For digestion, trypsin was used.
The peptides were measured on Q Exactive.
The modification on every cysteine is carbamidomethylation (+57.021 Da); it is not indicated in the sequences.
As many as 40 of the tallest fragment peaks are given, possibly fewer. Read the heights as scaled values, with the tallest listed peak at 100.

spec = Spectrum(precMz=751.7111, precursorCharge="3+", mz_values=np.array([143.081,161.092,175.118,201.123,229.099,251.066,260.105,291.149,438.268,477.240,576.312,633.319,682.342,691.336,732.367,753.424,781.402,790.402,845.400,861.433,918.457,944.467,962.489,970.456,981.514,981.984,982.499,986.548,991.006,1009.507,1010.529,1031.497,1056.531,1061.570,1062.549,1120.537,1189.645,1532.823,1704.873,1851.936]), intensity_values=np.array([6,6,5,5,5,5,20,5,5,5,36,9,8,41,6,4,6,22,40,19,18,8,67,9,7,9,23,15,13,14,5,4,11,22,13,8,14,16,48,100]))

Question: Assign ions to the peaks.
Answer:
143.081: b2
175.118: y1
201.123: internal-VT
260.105: internal-MQ
477.240: y4
576.312: y5
691.336: y6
732.367: b14++
790.402: y7
861.433: y8
944.467: y9-H2O
962.489: y9
981.984: y18-NH3++
1031.497: b20-NH3++
1189.645: y11
1532.823: y14
1704.873: y16
1851.936: y17

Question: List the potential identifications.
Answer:
1) AAMQFGDTEIKVTAVDVSTNR 99%

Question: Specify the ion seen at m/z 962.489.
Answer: That peak, m/z 962.489, is y9: the last 9 residues (TAVDVSTNR), charge 1+.

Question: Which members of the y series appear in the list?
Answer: y1, y4, y5, y6, y7, y8, y9, y11, y14, y16 and y17.

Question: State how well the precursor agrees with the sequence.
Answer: The calculated m/z is 751.7108, so the error is +0.3 ppm.

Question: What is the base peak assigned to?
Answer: m/z 1851.936 represents y17, namely the last 17 residues (FGDTEIKVTAVDVSTNR), charge 1+.